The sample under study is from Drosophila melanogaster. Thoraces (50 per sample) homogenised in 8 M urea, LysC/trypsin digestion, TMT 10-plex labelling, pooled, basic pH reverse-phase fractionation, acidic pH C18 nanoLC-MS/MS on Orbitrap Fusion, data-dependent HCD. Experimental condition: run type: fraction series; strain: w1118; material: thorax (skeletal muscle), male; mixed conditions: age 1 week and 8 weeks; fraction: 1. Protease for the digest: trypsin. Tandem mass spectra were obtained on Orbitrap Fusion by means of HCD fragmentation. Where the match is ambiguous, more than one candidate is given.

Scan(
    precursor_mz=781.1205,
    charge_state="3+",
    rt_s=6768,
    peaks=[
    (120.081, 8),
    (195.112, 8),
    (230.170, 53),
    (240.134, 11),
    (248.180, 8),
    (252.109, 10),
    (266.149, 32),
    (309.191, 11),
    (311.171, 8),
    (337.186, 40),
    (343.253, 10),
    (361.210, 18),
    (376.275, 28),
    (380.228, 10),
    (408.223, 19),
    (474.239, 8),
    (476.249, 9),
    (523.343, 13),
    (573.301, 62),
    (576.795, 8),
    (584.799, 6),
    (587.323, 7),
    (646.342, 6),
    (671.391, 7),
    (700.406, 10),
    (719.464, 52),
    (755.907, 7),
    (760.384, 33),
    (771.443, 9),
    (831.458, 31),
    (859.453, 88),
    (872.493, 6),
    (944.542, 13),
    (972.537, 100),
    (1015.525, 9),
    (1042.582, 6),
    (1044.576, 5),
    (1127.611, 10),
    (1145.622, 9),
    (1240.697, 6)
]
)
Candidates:
  (tmt)-EDILATTATIHNIPVFK(tmt): near certain
Modifications: a TMT 6/10/11-plex tag on the N-terminus and a TMT 6/10/11-plex tag on K17 | Chemical formula: C102[13C]8H179N23[15N]2O30 | Share of listed intensity explained: 28% | Order taken from the database: E1-D2, T7-A8, I10-I13, P14-V15
Fragment assignments: [(376.275, "y1"), (523.343, "y2"), (719.464, "y4"), (474.239, "b2"), (587.323, "b3"), (700.406, "b4"), (771.443, "b5"), (872.493, "b6"), (1044.576, "b8"), (1145.622, "b9"), (1127.611, "b9-H2O"), (1240.697, "b10-H2O"), (120.081, "Imm-F"), (230.170, "intact tag")]